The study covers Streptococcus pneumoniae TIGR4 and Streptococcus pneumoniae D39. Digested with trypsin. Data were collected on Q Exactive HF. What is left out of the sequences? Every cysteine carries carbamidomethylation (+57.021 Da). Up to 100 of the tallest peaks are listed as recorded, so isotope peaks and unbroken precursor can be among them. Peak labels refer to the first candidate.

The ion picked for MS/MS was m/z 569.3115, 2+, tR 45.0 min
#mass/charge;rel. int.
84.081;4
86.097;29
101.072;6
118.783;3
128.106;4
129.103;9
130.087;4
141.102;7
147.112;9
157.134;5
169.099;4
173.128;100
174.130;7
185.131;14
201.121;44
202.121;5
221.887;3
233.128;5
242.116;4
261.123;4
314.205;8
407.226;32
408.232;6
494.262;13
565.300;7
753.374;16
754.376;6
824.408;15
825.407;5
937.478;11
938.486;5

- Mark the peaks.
  84.081,imm(K-17)
86.097,imm(L/I)
129.103,y1-18
130.087,y1-17
147.112,y1
173.128,a2
174.130,a2 13C
201.121,b2
233.128,internal-PY-28
261.123,internal-PY
314.205,b3
407.226,y3
408.232,y3 13C
494.262,y4
565.300,y5
753.374,y7
754.376,y7 13C
824.408,y8
825.407,y8 13C
937.478,y9
938.486,y9 13C

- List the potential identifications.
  {"TVIASTASPYK": "99%"}